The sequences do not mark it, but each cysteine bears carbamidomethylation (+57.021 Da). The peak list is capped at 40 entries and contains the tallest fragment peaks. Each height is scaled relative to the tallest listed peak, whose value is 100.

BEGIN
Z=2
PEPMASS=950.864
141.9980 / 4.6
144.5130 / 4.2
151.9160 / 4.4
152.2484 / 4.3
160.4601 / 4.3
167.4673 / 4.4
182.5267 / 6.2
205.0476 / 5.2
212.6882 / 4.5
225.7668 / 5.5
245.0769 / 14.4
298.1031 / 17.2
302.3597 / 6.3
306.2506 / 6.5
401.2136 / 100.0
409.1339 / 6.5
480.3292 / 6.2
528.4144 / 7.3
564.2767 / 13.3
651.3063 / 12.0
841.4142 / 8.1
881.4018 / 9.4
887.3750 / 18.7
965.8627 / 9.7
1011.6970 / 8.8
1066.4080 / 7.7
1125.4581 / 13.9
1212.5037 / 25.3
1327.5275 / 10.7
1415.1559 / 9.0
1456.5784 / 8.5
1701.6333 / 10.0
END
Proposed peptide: EADEEDSDEETSYPER, 0.99
PTMs: none
Calculated mass: 1899.7130 Da
Matched intensity: 60%
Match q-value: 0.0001
Protein match: Mitochondrial transcription rescue factor 1 (Mtres1, Q9CQF4)
Residues: 100-115
Species: Mus musculus
Observed mass: 1899.713 Da
Peak identities: int. DE = 245.0769; b3-H2O = 298.1031; y3 = 401.2136; y4 = 564.2767; y5 = 651.3063; y7 = 881.4018; y9 = 1125.4581; y10 = 1212.5037; y11 = 1327.5275; y12 = 1456.5784

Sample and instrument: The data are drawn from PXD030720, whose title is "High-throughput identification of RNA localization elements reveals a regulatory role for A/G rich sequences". The biological material was derived from Mus musculus. The sample: material: RNA pull-down eluate from differentiated neuronal cell lysate; extract: desthiobiotinylated RNA affinity purification. Proteins were proteolysed with trypsin. Instrument: Q Exactive HF. Where isotope peaks gave a fragment's charge, it was converted to its singly charged m/z.